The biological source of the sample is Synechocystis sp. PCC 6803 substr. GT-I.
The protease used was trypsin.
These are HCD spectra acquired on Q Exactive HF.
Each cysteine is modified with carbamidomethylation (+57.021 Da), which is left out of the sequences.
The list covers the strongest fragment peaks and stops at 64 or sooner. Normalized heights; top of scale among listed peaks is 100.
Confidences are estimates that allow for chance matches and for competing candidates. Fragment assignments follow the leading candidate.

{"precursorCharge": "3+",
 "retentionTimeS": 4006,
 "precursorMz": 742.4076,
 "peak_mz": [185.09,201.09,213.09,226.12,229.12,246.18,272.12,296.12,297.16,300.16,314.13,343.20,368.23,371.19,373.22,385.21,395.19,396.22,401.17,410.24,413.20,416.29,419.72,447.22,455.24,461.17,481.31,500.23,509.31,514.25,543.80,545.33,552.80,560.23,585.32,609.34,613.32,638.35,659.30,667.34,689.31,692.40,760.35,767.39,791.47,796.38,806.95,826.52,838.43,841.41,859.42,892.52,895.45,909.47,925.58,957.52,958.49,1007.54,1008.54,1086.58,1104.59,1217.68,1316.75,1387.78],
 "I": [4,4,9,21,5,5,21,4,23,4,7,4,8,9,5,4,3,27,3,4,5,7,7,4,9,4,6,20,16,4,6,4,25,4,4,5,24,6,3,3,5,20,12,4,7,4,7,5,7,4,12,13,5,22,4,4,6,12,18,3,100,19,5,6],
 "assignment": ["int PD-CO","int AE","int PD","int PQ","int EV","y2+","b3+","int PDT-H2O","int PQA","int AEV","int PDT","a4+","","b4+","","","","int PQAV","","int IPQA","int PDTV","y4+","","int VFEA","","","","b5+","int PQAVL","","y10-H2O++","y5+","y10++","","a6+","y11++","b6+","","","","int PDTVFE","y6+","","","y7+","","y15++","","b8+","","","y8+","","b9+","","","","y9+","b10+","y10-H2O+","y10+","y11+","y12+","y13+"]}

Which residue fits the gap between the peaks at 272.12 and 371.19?
gap=99.07; residue=valine (V); residue mass=99.07

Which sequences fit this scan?
AAEVEIPQAVLPDTVFEAVVK - 99%

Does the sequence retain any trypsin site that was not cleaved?
No missed cleavages.

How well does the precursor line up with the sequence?
Computed m/z 742.4070, giving +0.8 ppm error.

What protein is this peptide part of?
Cytochrome f (petA, P26287), residues 75 to 95.

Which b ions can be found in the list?
b3, b4, b5, b6, b8, b9 and b10.